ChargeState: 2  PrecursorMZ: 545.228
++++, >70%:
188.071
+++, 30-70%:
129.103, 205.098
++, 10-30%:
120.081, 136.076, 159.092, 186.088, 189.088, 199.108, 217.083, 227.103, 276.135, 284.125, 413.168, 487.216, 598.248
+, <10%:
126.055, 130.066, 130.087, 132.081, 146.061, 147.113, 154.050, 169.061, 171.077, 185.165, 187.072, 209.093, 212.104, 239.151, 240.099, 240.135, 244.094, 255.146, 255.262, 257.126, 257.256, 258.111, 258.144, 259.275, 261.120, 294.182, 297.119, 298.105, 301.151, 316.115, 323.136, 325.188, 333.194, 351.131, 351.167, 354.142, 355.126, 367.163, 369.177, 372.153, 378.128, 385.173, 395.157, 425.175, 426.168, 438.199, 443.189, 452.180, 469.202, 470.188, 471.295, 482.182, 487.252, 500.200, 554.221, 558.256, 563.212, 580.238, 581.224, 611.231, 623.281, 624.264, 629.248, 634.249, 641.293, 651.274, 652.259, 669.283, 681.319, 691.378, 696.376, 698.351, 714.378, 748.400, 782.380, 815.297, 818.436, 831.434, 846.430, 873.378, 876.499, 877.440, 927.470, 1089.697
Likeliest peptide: SEPEGEGQAW, probability 99%
Mods: none
Elemental formula: C46H64N12O19
Intensity explained: 30%
Bonds covered: 5 of 9
Protein: PH and SEC7 domain-containing protein 4 (PSD4, Q8NDX1)
Taxon: Homo sapiens
Observed mass: 1088.441 Da
Order not shown by the fragments: S1-E2, P3-G5, G7-Q8
Fragment annotation: y1 at 205.10 | imm W at 159.09 | a2 at 189.09 | int(EPEG) at 413.17 | y2 at 276.14 | int(PEG) at 284.13 | int(PEGEGQ) at 598.25 | b2 at 217.08 | int(GQA) at 257.13 | b6 at 629.25 | int(EGE-H2O) at 298.11 | int(PEGEG) at 470.19 | int(GEGQ) at 372.15 | int(GEG) at 244.09 | b6-H2O at 611.23 | y8 at 873.38 | b5 at 500.20 | int(EGE) at 316.12

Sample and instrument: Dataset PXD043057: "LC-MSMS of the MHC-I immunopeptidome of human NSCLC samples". Source organism: Homo sapiens. Experimental condition: material: lung tumor tissue; clinical group: non-small cell lung carcinoma; extract: MHC class I immunoprecipitation (W6/32), eluted peptides. Proteolytic digestion was not part of the sample preparation. Spectra from orbitrap.